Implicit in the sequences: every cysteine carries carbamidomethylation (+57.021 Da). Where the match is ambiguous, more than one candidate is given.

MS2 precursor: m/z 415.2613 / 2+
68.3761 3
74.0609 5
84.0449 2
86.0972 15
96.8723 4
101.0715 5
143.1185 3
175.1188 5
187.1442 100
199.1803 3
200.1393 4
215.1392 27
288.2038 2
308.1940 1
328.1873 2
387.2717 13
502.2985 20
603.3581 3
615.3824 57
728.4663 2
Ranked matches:
1) TLLDVIR (confidence 99%)
Modified residues: none | Calculated monoisotopic mass: 828.5069 Da | Precursor mass error: +1.4 ppm | Share of listed intensity explained: 90%
Annotation: y1 175.1188, y2 288.2038, y3 387.2717, y4 502.2985, y5 615.3824, y5 2+ 308.1940, y6 728.4663, b2 215.1392, a1 74.0609, a2 187.1442, int(LDV) 328.1873, immonium L/I 86.0972

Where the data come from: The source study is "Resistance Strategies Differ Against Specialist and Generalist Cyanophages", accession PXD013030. Sample conditions: organism: Synechococcus; treatment: cyanophage infection. enzyme=trypsin. The peptide ions were fragmented by HCD; the mass spectrometer was Q Exactive.